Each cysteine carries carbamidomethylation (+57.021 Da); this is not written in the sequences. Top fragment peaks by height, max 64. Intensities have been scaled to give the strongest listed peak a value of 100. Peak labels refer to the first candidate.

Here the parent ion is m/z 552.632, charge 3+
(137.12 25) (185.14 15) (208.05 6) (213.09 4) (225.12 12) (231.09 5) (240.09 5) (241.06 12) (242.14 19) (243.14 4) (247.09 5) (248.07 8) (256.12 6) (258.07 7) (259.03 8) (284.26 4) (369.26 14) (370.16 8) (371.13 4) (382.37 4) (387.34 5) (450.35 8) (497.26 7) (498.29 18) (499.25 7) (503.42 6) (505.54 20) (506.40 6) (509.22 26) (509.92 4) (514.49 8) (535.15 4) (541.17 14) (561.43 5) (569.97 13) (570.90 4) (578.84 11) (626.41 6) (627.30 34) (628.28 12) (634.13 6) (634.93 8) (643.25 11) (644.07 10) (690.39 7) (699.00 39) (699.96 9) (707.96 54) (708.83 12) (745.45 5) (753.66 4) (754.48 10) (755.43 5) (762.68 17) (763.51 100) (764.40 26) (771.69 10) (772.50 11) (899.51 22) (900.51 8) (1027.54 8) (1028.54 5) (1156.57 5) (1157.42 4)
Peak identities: 185.14 is y1; 256.12 is y2; 369.26 is y3; 498.29 is y4; 627.30 is y5; 763.51 is y6; 382.37 is y6++; 899.51 is y7; 450.35 is y7++; 1027.54 is y8; 514.49 is y8++; 1156.57 is y9; 578.84 is y9++; 643.25 is y10++; 707.96 is y11++; 242.14 is b2; 745.45 is y6-H2O; 569.97 is y9-H2O++; 699.00 is y11-H2O++; 225.12 is b2-NH3; 499.25 is y4 M+1; 628.28 is y5 M+1; 764.40 is y6 M+1; 900.51 is y7 M+1; 1028.54 is y8 M+1; 1157.42 is y9 M+1
Proposed peptides:
#1 LQEEEQK(+8.01)K(+8.01)EELAR(+10.01) [confident, 99%]
Chemical formula: C50[13C]18H116N12[15N]8O26
Theoretical neutral mass: 1654.8736 Da
Matched intensity: 59%
Backbone bonds with an ion: 11 of 12
From protein: Targeting protein for Xklp2 (TPX2, Q9ULW0)
Residues: 694-706
Species: Homo sapiens
Observed mass: 1654.874 Da
Residues whose order the peaks leave open: L1-Q2

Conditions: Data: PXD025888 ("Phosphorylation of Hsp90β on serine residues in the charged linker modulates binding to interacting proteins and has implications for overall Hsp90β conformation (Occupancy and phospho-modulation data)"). The origin of the sample is Homo sapiens. The instrument in this experiment was Orbitrap Fusion. Fragment m/z values are accurate only to about 0.5.